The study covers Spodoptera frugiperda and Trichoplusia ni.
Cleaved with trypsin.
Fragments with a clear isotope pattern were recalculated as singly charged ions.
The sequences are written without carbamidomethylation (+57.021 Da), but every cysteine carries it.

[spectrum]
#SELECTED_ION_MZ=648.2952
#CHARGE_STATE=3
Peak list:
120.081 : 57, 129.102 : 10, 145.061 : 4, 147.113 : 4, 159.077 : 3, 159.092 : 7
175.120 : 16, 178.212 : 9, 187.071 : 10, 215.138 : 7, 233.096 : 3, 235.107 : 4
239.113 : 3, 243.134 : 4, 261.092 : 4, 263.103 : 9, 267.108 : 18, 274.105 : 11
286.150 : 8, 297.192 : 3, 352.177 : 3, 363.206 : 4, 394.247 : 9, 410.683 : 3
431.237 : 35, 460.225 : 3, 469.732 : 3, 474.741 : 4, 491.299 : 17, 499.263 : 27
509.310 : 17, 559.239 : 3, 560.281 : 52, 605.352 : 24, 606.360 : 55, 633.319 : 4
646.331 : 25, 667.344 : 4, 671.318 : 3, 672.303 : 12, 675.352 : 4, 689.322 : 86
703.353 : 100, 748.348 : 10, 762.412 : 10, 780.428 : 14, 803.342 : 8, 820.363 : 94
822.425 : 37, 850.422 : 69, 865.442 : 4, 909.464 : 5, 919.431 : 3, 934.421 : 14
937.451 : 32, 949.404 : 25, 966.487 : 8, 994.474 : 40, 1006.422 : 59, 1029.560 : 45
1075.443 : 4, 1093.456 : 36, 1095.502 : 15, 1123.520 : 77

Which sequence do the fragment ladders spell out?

Precursor: m/z 648.2952; charge: 3+; neutral mass: 1941.864 Da.

y-ion series, C-terminus onward, starting at 19.018 (water plus a proton):
y1 175.120: +156.102 = R
y3 431.237: +256.117 = possibly Q + Q
y4 560.281: +129.044 = E
y5 689.322: +129.041 = E
y6 820.363: +131.041 = M
y7 949.404: +129.041 = E
y8 1006.422: +57.018 = G
y9 1093.456: +87.034 = S
Gap between the last y ion and the whole peptide (MH+): 849.42 = a gap, left open

b ladder (N-terminus first), start = proton (1.007):
b(n) 499.263: +498.256 = a gap, left open
b(n) 646.331: +147.068 = F
b(n) 703.353: +57.022 = G
b(n) 850.422: +147.069 = F
b(n) 937.451: +87.029 = S
b(n) 994.474: +57.023 = G
b(n) 1123.520: +129.046 = E

These singly charged ions give only part of the sequence: {498.256}FGFSGEMEE{256.117}R.

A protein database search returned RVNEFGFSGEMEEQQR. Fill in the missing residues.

498.256 Da is RVNE, whose residues add up to 498.255.
256.117 Da is QQ, whose residues add up to 256.117.
Peptide mass: 1941.864 Da (calculated).

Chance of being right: 0.99
Fragment ions: b2-NH3++ 120.081, int. SG 145.061, int. GE-CO 159.077, y1 175.120, int. GE 187.071, int. EM-CO 233.096, int. FS 235.107, int. EM 261.092, int. SGE 274.105, y2-NH3 286.150, b6++ 352.177, y6++ 410.683, y3 431.237, b8-H2O++ 460.225, b4 499.263, y4 560.281, b5 646.331, y5-H2O 671.318, y5 689.322, b6 703.353, y6-NH3 803.342, y6 820.363, a7 822.425, b7 850.422, a8 909.464, b8 937.451, y7 949.404, a9 966.487, b9 994.474, y8 1006.422, y9-H2O 1075.443, y9 1093.456, b10 1123.520